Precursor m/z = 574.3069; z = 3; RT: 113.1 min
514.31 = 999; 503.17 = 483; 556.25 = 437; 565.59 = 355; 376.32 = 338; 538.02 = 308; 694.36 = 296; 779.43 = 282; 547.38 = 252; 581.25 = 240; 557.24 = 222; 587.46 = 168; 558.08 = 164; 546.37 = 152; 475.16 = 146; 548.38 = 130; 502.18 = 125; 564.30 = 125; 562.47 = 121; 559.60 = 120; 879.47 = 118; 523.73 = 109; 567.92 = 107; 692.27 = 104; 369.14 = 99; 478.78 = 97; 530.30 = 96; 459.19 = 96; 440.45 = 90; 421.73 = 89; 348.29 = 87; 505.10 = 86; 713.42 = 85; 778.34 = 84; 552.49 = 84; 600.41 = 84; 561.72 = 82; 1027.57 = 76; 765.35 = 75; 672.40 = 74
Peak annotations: y7++ = 440.45; b6++ = 478.78; b7++ = 514.31; y9++ or b8-H2O++ = 561.72; y4-NH3+ = 564.30; y4+ = 581.25; b3+ = 600.41; b10++ = 692.27; y5+ = 694.36; b4+ = 713.42; y6+ = 765.35; y7+ = 879.47; b7+ = 1027.57
Ranking:
- (tmt)-LQEIENAINEYR (0.99)
Mods: a TMT 6/10/11-plex tag on the N-terminus
Calculated mass: 1719.8995 Da
Cleavages seen: 7 of 11
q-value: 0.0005

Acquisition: Taxon: Homo sapiens. Conditions of this sample: fraction: 5. Digestion protease: trypsin. Acquisition details: instrument Orbitrap Fusion Lumos, fragmentation CID. Low-resolution MS/MS; allow 0.5 m/z on fragment masses.